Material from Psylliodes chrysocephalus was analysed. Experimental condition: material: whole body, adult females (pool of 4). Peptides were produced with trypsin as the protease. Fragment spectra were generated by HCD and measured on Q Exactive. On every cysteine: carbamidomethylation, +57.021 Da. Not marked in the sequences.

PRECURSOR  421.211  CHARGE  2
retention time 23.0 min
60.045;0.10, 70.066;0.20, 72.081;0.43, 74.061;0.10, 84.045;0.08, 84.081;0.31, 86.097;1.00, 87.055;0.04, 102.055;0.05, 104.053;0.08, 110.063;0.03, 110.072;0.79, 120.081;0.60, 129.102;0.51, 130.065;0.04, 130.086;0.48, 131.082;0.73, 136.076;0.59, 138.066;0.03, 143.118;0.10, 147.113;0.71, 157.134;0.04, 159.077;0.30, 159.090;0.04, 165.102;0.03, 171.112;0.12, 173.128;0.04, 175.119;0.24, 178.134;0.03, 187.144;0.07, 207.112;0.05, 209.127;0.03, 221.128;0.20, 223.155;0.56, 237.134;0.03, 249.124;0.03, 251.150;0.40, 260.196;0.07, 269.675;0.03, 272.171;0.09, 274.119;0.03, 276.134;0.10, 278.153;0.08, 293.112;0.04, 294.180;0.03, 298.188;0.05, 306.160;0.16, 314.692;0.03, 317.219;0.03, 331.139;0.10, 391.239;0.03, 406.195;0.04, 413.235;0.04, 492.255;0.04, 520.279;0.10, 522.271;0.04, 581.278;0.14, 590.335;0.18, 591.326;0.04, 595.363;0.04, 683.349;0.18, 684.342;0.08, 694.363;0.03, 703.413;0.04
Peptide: SAYELMK
Estimated confidence: firm
Alternatives: none found
Modified residues: none
Formula: C37H60N8O12S
Bonds covered: 5 of 6
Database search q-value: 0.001
Measured neutral mass: 840.407 Da
Order taken from the database: S1-A2
Labelled peaks:
* 147.113 = y1
* 278.153 = y2
* 391.239 = y3
* 520.279 = y4
* 683.349 = y5
* 159.077 = b2
* 129.102 = y1-H2O
* 130.086 = y1-NH3
* 60.045 = a1
* 131.082 = a2
* 406.195 = int YEL
* 84.045 = immonium E-H2O
* 84.081 = immonium K-NH3
* 86.097 = immonium L/I
* 102.055 = immonium E
* 104.053 = immonium M
* 136.076 = immonium Y